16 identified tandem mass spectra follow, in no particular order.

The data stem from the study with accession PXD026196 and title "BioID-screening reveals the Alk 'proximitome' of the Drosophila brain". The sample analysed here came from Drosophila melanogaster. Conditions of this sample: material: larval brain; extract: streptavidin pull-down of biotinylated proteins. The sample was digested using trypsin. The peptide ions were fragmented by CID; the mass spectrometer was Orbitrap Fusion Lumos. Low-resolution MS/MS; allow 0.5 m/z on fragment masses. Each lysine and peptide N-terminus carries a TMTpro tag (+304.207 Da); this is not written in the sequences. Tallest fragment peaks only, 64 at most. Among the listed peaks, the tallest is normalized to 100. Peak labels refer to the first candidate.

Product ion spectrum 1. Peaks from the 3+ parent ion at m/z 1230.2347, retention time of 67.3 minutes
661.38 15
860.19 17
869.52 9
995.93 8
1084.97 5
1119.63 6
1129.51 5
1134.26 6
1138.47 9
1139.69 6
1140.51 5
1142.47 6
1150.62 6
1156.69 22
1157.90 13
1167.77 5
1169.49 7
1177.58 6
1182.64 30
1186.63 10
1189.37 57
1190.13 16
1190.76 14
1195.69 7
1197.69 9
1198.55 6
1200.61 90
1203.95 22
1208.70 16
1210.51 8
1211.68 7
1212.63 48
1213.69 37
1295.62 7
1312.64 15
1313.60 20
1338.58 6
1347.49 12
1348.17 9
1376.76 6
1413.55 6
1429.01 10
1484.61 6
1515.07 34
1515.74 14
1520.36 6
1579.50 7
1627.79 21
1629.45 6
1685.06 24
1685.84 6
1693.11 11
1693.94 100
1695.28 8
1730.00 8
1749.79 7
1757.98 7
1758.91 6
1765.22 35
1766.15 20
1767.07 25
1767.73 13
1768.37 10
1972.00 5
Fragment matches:
y_5	661.38
y_12	1376.76
y_15²⁺	860.19
y_21²⁺	1138.47
y_22²⁺	1189.37
y_24³⁺	869.52
y_25²⁺	1347.49
b_8	1197.69
b_9	1312.64
b_10	1413.55
b_11	1484.61
b_24²⁺	1429.01
b_26²⁺	1515.07
b_27²⁺	1579.50
b_29²⁺	1693.11
b_30²⁺	1757.98
y_13-NH3	1515.74
y_21-H2O²⁺	1129.51
b_9-NH3	1295.62
b_22-H2O²⁺	1313.60
a_8	1169.49
b_8 13C	1198.55
Proposed sequence: MSETNESNDTAAQSAEGERPSFLVGDEIDER
ID confidence: fairly confident, 90%
Error: +1.5 ppm
Share of listed intensity explained: 29%
Cleavages seen: 13 of 30
Precursor neutral mass: 3687.682 Da

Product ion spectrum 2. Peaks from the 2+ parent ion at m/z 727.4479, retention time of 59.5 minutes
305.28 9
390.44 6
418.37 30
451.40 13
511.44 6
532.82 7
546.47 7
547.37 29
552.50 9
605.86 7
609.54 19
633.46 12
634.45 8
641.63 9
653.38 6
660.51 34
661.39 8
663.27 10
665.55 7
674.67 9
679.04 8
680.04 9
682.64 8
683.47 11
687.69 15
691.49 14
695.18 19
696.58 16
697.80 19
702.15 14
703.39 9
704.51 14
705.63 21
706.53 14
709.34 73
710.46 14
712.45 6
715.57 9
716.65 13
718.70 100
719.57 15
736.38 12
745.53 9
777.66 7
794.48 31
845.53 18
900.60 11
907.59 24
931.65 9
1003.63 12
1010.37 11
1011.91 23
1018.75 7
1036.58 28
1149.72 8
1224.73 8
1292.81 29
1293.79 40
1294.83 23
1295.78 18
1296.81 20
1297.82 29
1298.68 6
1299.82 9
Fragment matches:
y_1	451.40
y_2	552.50
y_3	609.54
y_5	794.48
y_6	907.59
y_7	1036.58
b_1	418.37
b_2	547.37
b_3	660.51
b_5	845.53
b_7	1003.63
y_7-H2O	1018.75
a_1	390.44
prec-H2O²⁺	718.70
b_3 13C	661.39
Proposed sequence: LEIANGTK
ID confidence: fairly confident, 95%
Error: +1.0 ppm
Share of listed intensity explained: 35%
Cleavages seen: 6 of 7
Precursor neutral mass: 1452.881 Da

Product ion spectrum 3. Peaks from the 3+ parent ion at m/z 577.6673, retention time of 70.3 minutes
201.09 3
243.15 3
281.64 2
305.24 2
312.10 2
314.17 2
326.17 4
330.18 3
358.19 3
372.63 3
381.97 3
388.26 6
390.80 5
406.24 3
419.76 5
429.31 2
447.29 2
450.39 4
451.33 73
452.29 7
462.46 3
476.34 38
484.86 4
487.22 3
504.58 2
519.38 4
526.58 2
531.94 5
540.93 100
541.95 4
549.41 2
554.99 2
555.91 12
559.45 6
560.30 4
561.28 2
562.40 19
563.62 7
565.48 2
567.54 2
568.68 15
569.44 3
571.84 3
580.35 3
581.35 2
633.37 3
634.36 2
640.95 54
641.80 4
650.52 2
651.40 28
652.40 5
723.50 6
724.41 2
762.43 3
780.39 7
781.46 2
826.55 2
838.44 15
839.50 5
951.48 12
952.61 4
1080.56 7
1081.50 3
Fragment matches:
y_1	451.33
y_2	580.35
y_3	651.40
y_3²⁺	326.17
y_4	780.39
y_4²⁺	390.80
y_5²⁺	447.29
b_1	406.24
b_2	519.38
b_4	723.50
b_5	838.44
b_5²⁺	419.76
b_6	951.48
b_6²⁺	476.34
b_7	1080.56
b_7²⁺	540.93
b_9²⁺	640.95
y_2-H2O	562.40
y_3-H2O	633.37
y_4-H2O	762.43
y_1 13C	452.29
y_3-H2O 13C	634.36
y_3 13C	652.40
b_4 13C	724.41
y_4 13C	781.46
b_5 13C	839.50
b_6 13C	952.61
b_7 13C	1081.50
Proposed sequence: TIGFDIEAEK
ID confidence: confident, 99%
Error: +3.1 ppm
Share of listed intensity explained: 77%
Cleavages seen: 8 of 9
Protein match: T-complex protein 1 subunit theta (CCT8, Q7K3J0)
Precursor neutral mass: 1729.980 Da

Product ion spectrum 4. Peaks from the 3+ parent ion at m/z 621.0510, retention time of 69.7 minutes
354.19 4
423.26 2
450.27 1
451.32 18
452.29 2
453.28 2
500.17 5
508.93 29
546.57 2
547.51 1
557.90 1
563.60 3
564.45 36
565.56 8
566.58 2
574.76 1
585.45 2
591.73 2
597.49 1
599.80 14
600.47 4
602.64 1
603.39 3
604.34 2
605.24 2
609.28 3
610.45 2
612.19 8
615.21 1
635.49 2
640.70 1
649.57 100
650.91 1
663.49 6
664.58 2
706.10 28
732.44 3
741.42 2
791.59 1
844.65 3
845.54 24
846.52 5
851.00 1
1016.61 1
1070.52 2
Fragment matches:
y_1	451.32
y_2	564.45
y_3	663.49
y_6	1016.61
y_6²⁺	508.93
b_4	732.44
b_5	845.54
b_8²⁺	599.80
b_9²⁺	649.57
b_10²⁺	706.10
y_1 13C	452.29
y_3 13C	664.58
b_5 13C	846.52
Proposed sequence: IEGQLPQQVIK
ID confidence: confident, 99%
Error: -1.0 ppm
Share of listed intensity explained: 78%
Cleavages seen: 5 of 10
Protein match: Splicing factor SRp54 (Srp54, O61646)
Precursor neutral mass: 1860.131 Da

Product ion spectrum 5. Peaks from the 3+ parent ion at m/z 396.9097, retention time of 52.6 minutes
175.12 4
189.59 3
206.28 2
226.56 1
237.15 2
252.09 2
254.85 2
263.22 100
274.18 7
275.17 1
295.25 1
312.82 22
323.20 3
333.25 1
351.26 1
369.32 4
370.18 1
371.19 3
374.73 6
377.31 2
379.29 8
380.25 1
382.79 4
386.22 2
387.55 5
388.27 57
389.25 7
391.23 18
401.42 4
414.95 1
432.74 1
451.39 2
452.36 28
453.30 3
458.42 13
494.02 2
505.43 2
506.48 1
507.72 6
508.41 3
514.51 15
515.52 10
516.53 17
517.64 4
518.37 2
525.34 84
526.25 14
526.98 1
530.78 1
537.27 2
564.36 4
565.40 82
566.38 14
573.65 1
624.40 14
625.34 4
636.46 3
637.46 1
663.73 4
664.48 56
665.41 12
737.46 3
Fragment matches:
y_1	175.12
y_2	274.18
y_3	388.27
y_4	525.34
y_4²⁺	263.22
y_5	624.40
y_5²⁺	312.82
y_6	737.46
y_6²⁺	369.32
b_1	452.36
b_2	565.40
b_3	664.48
b_4²⁺	401.42
b_5²⁺	458.42
y_3-NH3	371.19
a_3	636.46
prec-H2O³⁺	391.23
y_3 13C	389.25
b_1 13C	453.30
y_4 13C	526.25
b_2 13C	566.38
y_5 13C	625.34
b_3 13C	665.41
Proposed sequence: FLVHNVR
ID confidence: confident, 99%
Error: -2.3 ppm
Share of listed intensity explained: 81%
Cleavages seen: 6 of 6
Precursor neutral mass: 1187.707 Da

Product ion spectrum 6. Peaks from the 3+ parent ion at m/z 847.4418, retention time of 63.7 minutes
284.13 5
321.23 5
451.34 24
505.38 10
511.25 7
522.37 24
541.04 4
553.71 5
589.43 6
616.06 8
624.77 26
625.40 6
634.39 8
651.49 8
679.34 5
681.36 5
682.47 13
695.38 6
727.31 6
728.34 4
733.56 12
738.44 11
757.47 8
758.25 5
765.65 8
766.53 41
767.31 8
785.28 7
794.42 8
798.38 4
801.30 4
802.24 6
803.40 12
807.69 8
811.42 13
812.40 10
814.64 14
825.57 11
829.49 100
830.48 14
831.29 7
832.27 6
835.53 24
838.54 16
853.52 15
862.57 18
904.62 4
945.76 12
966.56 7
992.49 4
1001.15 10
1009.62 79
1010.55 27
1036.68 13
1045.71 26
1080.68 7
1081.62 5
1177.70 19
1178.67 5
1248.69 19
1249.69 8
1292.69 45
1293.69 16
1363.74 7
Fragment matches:
y_1	451.34
y_2	522.37
y_3	651.49
y_4	738.44
y_5	853.52
y_6	966.56
y_7	1080.68
y_7²⁺	541.04
y_9	1248.69
y_9²⁺	624.77
y_10	1363.74
y_10²⁺	682.47
y_12²⁺	766.53
y_14²⁺	904.62
b_2	505.38
b_4	733.56
b_5	862.57
b_6	1009.62
b_8	1177.70
b_9	1292.69
b_10²⁺	695.38
b_15²⁺	945.76
b_17²⁺	1045.71
y_12-H2O²⁺	757.47
b_16-H2O²⁺	1001.15
b_17-H2O²⁺	1036.68
y_5-H2O or b_13-H2O²⁺	835.53
b_6 13C	1010.55
y_7 13C	1081.62
b_8 13C	1178.67
y_9 13C	1249.69
b_9 13C	1293.69
Proposed sequence: TVEVEM[+15.9949]PADPANLDSEAK
ID confidence: confident, 99%
Error: +2.5 ppm
Share of listed intensity explained: 62%
Cleavages seen: 14 of 17
Protein match: Acetyl-CoA carboxylase, isoform A (Acc, A1Z784)
Precursor neutral mass: 2539.304 Da

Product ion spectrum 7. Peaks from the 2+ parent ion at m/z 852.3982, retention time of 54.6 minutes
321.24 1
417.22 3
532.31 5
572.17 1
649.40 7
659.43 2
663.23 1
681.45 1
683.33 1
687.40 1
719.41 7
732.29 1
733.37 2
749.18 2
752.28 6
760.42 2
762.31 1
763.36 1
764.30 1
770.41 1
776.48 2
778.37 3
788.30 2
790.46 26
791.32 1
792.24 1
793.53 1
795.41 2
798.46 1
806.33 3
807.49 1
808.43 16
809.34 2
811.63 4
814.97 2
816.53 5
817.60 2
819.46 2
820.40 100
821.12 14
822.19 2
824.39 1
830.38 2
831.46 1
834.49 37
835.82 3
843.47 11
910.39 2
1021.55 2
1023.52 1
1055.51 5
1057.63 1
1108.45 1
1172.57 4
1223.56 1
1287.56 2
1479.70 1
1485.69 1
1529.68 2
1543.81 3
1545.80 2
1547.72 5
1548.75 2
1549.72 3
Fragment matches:
y_3	417.22
y_4	532.31
y_8	1055.51
b_4	649.40
b_6	910.39
b_8	1172.57
b_9	1287.56
prec-H2O²⁺	843.47
Proposed sequence: GATDNFM[+15.9949]DDIER
ID confidence: fairly confident, 90%
Error: +1.5 ppm
Share of listed intensity explained: 12%
Cleavages seen: 4 of 11
Protein match: T-complex protein 1 subunit theta (CCT8, Q7K3J0)
Precursor neutral mass: 1702.782 Da

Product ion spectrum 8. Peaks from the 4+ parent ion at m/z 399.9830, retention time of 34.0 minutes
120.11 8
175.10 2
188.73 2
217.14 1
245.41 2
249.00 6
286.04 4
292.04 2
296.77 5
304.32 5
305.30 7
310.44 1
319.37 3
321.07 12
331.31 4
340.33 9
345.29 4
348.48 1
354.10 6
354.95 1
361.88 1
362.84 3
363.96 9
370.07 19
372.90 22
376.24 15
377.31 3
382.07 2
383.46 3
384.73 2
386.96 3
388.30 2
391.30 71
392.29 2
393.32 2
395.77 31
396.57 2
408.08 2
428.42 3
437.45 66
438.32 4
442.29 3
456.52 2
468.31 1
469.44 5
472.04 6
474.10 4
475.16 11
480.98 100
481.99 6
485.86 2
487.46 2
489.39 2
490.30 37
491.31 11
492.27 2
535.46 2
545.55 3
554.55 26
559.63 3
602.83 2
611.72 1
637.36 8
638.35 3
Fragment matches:
y_1	175.10
y_3²⁺	372.90
y_4²⁺	437.45
y_5²⁺	480.98
y_5³⁺	321.07
y_6²⁺	554.55
y_6³⁺	370.07
b_1	376.24
b_2	490.30
b_3	637.36
b_7³⁺	475.16
prec-H2O⁴⁺	395.77
imm F	120.11
b_1 13C	377.31
b_2 13C	491.31
b_3 13C	638.35
Proposed sequence: ANFSEHKR
ID confidence: confident, 99%
Error: -0.0 ppm
Share of listed intensity explained: 63%
Cleavages seen: 6 of 7
Protein match: Large ribosomal subunit protein eL6 (RpL6, Q9V9W3)
Precursor neutral mass: 1595.903 Da

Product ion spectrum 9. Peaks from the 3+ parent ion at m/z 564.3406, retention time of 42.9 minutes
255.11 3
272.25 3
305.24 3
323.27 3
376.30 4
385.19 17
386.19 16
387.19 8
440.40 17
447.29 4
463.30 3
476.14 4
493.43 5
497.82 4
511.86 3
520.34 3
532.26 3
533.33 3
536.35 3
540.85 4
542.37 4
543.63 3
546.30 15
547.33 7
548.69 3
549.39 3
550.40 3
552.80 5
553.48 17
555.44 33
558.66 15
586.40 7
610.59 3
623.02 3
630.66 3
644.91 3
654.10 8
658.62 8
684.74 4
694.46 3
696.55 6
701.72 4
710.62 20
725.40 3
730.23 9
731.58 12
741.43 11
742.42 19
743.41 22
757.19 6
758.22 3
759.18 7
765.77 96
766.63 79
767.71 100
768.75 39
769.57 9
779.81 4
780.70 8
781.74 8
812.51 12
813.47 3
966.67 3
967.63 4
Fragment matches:
y_2	272.25
y_3	385.19
y_5	586.40
y_7	812.51
y_8²⁺	623.02
y_9²⁺	658.62
b_1	376.30
b_2	447.29
b_3²⁺	440.40
b_5²⁺	553.48
b_6²⁺	610.59
b_7²⁺	654.10
b_8²⁺	710.62
b_9²⁺	759.18
prec-H2O³⁺	558.66
y_7 13C	813.47
Proposed sequence: AAKPENSIPR
ID confidence: confident, 99%
Error: -1.4 ppm
Share of listed intensity explained: 20%
Cleavages seen: 8 of 9
Protein match: Coiled-coil domain-containing protein 86 (Dmel\CG14210, Q9VWF8)
Precursor neutral mass: 1690.000 Da

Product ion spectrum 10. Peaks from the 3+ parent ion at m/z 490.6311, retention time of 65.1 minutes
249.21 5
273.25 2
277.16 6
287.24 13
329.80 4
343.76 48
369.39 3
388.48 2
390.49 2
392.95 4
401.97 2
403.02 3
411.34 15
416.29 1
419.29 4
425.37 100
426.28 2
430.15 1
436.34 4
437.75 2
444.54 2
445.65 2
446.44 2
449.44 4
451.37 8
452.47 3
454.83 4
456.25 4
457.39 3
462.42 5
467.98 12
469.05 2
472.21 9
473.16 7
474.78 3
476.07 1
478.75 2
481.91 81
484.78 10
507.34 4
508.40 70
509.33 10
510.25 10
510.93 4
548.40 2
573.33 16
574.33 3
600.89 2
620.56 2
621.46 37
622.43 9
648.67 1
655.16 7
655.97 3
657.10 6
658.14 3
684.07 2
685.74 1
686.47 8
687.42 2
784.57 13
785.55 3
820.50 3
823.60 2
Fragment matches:
y_1	451.37
y_2	508.40
y_3	621.46
y_4	784.57
y_4²⁺	392.95
y_5²⁺	449.44
b_1	436.34
b_2	573.33
b_2²⁺	287.24
b_3	686.47
b_3²⁺	343.76
b_4²⁺	425.37
b_5²⁺	481.91
prec-H2O³⁺	484.78
y_1 13C	452.47
y_2 13C	509.33
b_2 13C	574.33
y_3 13C	622.43
b_3 13C	687.42
y_4 13C	785.55
Proposed sequence: MHLYLGK
ID confidence: confident, 98%
Error: -0.5 ppm
Share of listed intensity explained: 74%
Cleavages seen: 6 of 6
Protein match: Acetyl-CoA carboxylase, isoform A (Acc, A1Z784)
Precursor neutral mass: 1468.871 Da

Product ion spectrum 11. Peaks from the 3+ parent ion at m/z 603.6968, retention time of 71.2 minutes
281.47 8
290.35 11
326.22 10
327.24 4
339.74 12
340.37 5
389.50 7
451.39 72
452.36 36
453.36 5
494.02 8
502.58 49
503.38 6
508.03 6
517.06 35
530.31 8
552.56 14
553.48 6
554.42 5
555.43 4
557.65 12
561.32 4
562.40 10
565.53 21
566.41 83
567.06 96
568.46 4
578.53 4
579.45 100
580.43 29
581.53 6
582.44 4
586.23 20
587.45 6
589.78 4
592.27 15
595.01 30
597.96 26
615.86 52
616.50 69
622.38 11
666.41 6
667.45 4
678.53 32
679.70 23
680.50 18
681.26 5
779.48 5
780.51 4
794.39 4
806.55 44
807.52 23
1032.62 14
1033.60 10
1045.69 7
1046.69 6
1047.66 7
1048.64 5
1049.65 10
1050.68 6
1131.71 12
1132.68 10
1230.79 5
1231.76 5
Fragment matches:
y_1	451.39
y_2	579.45
y_2²⁺	290.35
y_3	678.53
y_3²⁺	339.74
y_4²⁺	389.50
y_6²⁺	502.58
b_2	565.53
b_3	622.38
b_5	806.55
b_7	1032.62
b_7²⁺	517.06
b_8	1131.71
b_8²⁺	566.41
b_9	1230.79
b_9²⁺	615.86
y_2-NH3	562.40
b_7-H2O²⁺	508.03
b_8-H2O²⁺	557.65
prec-H2O³⁺	597.96
y_2 13C	580.43
b_5 13C	807.52
b_7 13C	1033.60
b_8 13C	1132.68
b_9 13C	1231.76
Proposed sequence: FIGPSPEVVQK
ID confidence: confident, 99%
Error: -0.4 ppm
Share of listed intensity explained: 59%
Cleavages seen: 7 of 10
Protein match: Pyruvate carboxylase (Pcb, Q0E9E2)
Precursor neutral mass: 1808.069 Da

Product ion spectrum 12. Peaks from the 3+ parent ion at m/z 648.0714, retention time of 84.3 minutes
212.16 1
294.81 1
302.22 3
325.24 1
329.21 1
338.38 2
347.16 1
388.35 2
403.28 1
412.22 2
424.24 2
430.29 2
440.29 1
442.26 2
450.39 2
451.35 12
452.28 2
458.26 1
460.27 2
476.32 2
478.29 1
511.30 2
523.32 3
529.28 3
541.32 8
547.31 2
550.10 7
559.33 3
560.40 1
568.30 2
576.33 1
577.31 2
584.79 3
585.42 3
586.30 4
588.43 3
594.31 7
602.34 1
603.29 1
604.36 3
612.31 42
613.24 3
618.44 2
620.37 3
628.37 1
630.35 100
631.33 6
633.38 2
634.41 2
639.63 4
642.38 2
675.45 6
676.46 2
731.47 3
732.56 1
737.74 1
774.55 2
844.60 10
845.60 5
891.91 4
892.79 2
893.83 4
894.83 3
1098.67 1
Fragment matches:
y_1	451.35
y_2	588.43
y_3	675.45
y_4	774.55
y_7²⁺	550.10
b_4	731.47
b_5	844.60
y_1 13C	452.28
y_3 13C	676.46
b_4 13C	732.56
b_5 13C	845.60
Proposed sequence: ALEILPNLVSHK
ID confidence: fairly confident, 90%
Error: +0.8 ppm
Share of listed intensity explained: 17%
Cleavages seen: 6 of 11
Protein match: T-complex protein 1 subunit theta (CCT8, Q7K3J0)
Precursor neutral mass: 1941.192 Da

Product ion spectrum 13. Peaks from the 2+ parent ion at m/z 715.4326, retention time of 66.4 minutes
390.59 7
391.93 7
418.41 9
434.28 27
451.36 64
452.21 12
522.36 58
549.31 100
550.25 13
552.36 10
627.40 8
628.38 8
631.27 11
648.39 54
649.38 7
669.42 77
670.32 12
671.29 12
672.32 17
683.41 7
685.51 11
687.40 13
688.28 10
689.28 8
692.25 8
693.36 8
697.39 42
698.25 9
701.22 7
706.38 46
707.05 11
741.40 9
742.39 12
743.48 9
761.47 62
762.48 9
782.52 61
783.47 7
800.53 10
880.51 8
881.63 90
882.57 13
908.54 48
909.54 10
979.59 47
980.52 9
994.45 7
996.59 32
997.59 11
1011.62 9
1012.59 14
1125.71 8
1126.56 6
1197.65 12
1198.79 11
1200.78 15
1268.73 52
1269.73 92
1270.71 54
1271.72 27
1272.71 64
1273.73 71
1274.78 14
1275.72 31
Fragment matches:
y_1	451.36
y_2	522.36
y_3	669.42
y_4	782.52
y_4²⁺	391.93
y_5	881.63
y_6	996.59
b_1	434.28
b_2	549.31
b_3	648.39
b_4	761.47
b_5	908.54
b_6	979.59
a_5	880.51
prec-H2O²⁺	706.38
y_1 13C	452.21
b_2 13C	550.25
b_3 13C	649.38
y_3 13C	670.32
b_4 13C	762.48
y_4 13C	783.47
y_5 13C	882.57
b_5 13C	909.54
b_6 13C	980.52
y_6 13C	997.59
Proposed sequence: EDVLFAK
ID confidence: confident, 99%
Error: +2.3 ppm
Share of listed intensity explained: 54%
Cleavages seen: 6 of 6
Protein match: Acetyl-CoA carboxylase, isoform A (Acc, A1Z784)
Precursor neutral mass: 1428.851 Da

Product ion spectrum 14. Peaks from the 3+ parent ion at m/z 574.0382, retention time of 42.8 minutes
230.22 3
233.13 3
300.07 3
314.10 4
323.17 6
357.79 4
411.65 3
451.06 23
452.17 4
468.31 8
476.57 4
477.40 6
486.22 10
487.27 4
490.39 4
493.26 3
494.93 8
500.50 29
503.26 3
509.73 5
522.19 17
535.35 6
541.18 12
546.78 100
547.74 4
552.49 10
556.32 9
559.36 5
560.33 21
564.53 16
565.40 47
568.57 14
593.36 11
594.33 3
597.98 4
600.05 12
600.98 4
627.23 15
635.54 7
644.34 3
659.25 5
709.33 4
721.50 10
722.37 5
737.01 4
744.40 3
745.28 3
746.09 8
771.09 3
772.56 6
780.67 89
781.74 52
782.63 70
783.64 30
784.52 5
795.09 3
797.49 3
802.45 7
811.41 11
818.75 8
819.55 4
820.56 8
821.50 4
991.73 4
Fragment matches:
y_2	522.19
y_3	593.36
y_4	721.50
y_5	820.56
y_6²⁺	627.23
b_1	468.31
b_3²⁺	500.50
b_4²⁺	564.53
b_5²⁺	600.05
b_6²⁺	635.54
b_2²⁺ or y_1	451.06
y_3 13C	594.33
y_4 13C	722.37
y_5 13C	821.50
Proposed sequence: YKVQAAK
ID confidence: confident, 99%
Error: +3.7 ppm
Share of listed intensity explained: 21%
Cleavages seen: 6 of 6
Protein match: Acetyl-CoA carboxylase, isoform A (Acc, A1Z784)
Precursor neutral mass: 1719.093 Da

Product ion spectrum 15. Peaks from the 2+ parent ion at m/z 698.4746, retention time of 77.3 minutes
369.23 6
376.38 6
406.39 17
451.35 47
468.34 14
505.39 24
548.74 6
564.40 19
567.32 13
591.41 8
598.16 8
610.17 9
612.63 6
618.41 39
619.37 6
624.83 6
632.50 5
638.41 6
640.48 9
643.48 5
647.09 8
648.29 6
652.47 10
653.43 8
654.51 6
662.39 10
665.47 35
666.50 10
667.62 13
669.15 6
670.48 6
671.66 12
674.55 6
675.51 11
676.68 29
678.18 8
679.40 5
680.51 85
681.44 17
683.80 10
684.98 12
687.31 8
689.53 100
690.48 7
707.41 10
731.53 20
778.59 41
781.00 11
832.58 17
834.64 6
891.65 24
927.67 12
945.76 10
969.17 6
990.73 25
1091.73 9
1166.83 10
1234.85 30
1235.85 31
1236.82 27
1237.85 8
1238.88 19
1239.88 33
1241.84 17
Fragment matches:
y_1	451.35
y_2	564.40
y_3	665.47
y_4	778.59
y_5	891.65
y_6	990.73
b_1	406.39
b_2	505.39
b_3	618.41
b_4	731.53
b_5	832.58
b_6	945.76
b_6-H2O	927.67
prec-H2O²⁺	689.53
b_3 13C	619.37
y_3 13C	666.50
Proposed sequence: TVILTLK
ID confidence: confident, 98%
Error: -0.8 ppm
Share of listed intensity explained: 42%
Cleavages seen: 6 of 6
Precursor neutral mass: 1394.935 Da

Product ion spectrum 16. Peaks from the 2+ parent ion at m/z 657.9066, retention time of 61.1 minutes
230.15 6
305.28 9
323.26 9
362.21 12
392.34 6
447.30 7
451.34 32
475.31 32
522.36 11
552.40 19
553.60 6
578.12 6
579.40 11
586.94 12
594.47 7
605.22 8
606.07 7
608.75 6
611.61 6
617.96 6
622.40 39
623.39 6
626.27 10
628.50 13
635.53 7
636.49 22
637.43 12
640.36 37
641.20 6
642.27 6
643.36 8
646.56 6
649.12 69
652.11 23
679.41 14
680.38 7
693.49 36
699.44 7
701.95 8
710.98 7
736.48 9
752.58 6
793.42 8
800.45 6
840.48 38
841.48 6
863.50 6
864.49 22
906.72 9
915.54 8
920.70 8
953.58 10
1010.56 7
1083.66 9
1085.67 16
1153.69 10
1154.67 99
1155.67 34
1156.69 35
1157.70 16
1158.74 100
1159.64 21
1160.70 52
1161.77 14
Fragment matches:
y_1	451.34
y_2	522.36
y_3	579.40
y_4	636.49
y_5	693.49
y_6	840.48
y_7	953.58
b_1	362.21
b_2	475.31
b_3	622.40
b_4	679.41
b_5	736.48
b_6	793.42
b_7	864.49
a_2	447.30
a_3	594.47
prec-H2O²⁺	649.12
b_3 13C	623.39
b_4 13C	680.38
y_6 13C	841.48
Proposed sequence: GLFGGGAK
ID confidence: confident, 99%
Error: +2.6 ppm
Share of listed intensity explained: 36%
Cleavages seen: 7 of 7
Protein match: Tomosyn, isoform C (Tomosyn, Q9VYK6)
Precursor neutral mass: 1313.799 Da